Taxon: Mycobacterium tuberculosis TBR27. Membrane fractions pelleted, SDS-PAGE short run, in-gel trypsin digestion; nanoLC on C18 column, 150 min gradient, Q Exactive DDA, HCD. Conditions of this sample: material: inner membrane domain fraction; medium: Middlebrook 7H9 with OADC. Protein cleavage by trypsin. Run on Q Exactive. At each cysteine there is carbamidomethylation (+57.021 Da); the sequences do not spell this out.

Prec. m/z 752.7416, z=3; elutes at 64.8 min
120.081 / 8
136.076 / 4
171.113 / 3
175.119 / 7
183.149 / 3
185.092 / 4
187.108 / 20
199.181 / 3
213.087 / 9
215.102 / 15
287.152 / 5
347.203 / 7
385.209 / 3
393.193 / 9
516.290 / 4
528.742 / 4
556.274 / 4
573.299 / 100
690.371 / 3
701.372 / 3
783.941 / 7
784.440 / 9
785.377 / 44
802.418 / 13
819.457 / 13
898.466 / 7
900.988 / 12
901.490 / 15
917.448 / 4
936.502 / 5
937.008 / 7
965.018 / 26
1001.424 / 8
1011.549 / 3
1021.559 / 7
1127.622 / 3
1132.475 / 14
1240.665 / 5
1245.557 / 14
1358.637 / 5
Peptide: DVIGAYAGLRPLIDTGGAGVQGR (0.99)
Chemical formula: C98H162N30O31
Monoisotopic mass: 2255.2022 Da
Precursor mass error: +0.3 ppm
Share of listed intensity explained: 42%
Peak labels:
120.081 / 8 [unassigned]
136.076 / 4 [immonium Y]
171.113 / 3 [IG internal]
175.119 / 7 [y1]
183.149 / 3 [unassigned]
185.092 / 4 [unassigned]
187.108 / 20 [a2]
199.181 / 3 [unassigned]
213.087 / 9 [unassigned]
215.102 / 15 [b2]
287.152 / 5 [unassigned]
347.203 / 7 [unassigned]
385.209 / 3 [b4]
393.193 / 9 [unassigned]
516.290 / 4 [y5]
528.742 / 4 [unassigned]
556.274 / 4 [unassigned]
573.299 / 100 [unassigned]
690.371 / 3 [unassigned]
701.372 / 3 [y8]
783.941 / 7 [y16++]
784.440 / 9 [y16++ iso1]
785.377 / 44 [unassigned]
802.418 / 13 [y9]
819.457 / 13 [y17++]
898.466 / 7 [unassigned]
900.988 / 12 [y18++]
901.490 / 15 [y18++ iso1]
917.448 / 4 [y10]
936.502 / 5 [y19++]
937.008 / 7 [y19++ iso1]
965.018 / 26 [y20++]
1001.424 / 8 [unassigned]
1011.549 / 3 [unassigned]
1021.559 / 7 [y21++]
1127.622 / 3 [unassigned]
1132.475 / 14 [unassigned]
1240.665 / 5 [y13]
1245.557 / 14 [unassigned]
1358.637 / 5 [unassigned]
Probably co-isolated: GFQSIHESDMLLLPDPETAR [z=3] - y3 = 347.203; y5 = 573.299; y7 = 785.377; y8 = 898.466; b9 = 1001.424; y9 = 1011.549; b10 = 1132.475; b11 = 1245.557; b12 = 1358.637